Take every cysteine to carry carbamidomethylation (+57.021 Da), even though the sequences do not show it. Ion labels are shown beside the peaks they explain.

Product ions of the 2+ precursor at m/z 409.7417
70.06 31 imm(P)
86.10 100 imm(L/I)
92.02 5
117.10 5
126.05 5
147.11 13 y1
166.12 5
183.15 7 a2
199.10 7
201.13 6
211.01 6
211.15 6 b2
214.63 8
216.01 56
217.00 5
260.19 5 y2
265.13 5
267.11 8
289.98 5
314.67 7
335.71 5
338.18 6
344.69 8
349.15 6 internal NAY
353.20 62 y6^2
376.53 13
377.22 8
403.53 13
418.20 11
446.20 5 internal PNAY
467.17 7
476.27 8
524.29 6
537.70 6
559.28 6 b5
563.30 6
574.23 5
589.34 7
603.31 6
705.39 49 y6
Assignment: IPNAYIK
Est. probability: 75%
Also possible: anything else, probability 25%
Neutral mass: 817.469 Da

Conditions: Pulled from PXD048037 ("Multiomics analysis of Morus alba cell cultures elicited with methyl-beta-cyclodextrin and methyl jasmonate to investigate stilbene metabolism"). Organism: Morus alba. Experimental condition: material: suspension culture cells; extract: total protein, phenol extraction, tryptic digest. Protease used: trypsin. The spectra come from 6550 iFunnel Q-TOF LC/MS, and fragmentation was by CID.